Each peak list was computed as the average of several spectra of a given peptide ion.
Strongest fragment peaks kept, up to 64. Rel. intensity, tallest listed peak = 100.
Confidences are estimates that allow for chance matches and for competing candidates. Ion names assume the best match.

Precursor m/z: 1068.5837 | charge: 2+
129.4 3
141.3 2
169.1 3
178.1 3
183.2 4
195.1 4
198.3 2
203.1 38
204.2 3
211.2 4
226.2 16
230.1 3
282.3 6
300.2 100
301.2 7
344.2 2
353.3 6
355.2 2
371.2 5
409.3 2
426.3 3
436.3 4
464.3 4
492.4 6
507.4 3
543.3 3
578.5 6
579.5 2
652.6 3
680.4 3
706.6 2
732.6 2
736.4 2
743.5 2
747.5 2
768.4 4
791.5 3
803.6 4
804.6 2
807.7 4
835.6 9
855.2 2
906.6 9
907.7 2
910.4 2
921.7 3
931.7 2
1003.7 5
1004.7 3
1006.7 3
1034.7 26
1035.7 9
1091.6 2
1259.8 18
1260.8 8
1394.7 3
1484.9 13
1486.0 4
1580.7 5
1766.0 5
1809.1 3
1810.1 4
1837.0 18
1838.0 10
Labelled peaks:
m/z 203.1: y2
m/z 282.3: y3-H2O
m/z 300.2: y3
m/z 353.3: y4-H2O
m/z 355.2: b3
m/z 371.2: y4
m/z 464.3: a4
m/z 492.4: b4
m/z 652.6: y7
m/z 736.4: b6
m/z 791.5: b14++
m/z 807.7: a7
m/z 835.6: b7
m/z 906.6: b8
m/z 907.7: b8 iso1
m/z 1006.7: a9
m/z 1034.7: b9
m/z 1035.7: b9 iso1
m/z 1259.8: b11
m/z 1260.8: b11 iso1
m/z 1484.9: b13
m/z 1486.0: b13 iso1
m/z 1766.0: b16
m/z 1809.1: a17
m/z 1837.0: b17
m/z 1838.0: b17 iso1
Sequence: LLQHPFVAQPQPQPLAAPPS, near certain, 99%
Mods: none | Formula: C100H154N26O26 | Residues whose order the peaks leave open: L1-Q3, P5-F6, P10-Q11, P12-Q13, L15-A16, P19-S20

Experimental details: Source organism: Zea mays. For these spectra the fragmentation method was HCD. Low-resolution MS/MS; allow 0.5 m/z on fragment masses.